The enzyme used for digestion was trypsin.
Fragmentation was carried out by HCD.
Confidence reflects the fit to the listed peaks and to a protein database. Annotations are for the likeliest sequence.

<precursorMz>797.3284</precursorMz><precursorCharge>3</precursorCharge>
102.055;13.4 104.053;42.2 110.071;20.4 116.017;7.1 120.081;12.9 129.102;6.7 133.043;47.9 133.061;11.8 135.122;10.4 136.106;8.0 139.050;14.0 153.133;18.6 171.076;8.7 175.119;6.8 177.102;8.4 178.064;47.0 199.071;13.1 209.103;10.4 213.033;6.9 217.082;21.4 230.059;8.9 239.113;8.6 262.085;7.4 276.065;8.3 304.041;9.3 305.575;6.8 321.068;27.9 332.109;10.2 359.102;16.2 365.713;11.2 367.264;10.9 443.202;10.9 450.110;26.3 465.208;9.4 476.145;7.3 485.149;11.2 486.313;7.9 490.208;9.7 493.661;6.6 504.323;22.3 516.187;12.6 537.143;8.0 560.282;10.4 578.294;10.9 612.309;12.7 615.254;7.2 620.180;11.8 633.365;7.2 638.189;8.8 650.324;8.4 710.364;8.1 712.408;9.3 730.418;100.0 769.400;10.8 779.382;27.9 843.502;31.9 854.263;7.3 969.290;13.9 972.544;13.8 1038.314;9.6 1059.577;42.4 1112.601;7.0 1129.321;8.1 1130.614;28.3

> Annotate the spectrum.
imm(E) = 102.055 | imm(M) = 104.053 | imm(H) = 110.071 | a1 = 133.043 | y1-H2O = 135.122 | y1-NH3 = 136.106 | y1 = 153.133 | internal ES-H2O = 199.071 | internal ES = 217.082 | internal HT = 239.113 | internal DC[Carbamidomethyl] = 276.065 | b2 = 321.068 | internal SED = 332.109 | y6++ = 365.713 | y3 = 367.264 | b3 = 450.110 | internal PEHT = 465.208 | y4-H2O = 486.313 | y4 = 504.323 | b4 = 537.143 | internal PEHTI = 578.294 | b5-H2O = 620.180 | y5 = 633.365 | b5 = 638.189 | y6-H2O = 712.408 | y6 = 730.418 | y7 = 843.502 | b7 = 854.263 | b8 = 969.290 | y8 = 972.544 | y9 = 1059.577 | y10-H2O = 1112.601 | b9 = 1129.321 | y10 = 1130.614

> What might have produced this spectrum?
C[Carbamidomethyl]C[Carbamidomethyl]ESTSEDC[Carbamidomethyl]MASELPEHTIK[Label:13C(6)]
Posterior probability: 99%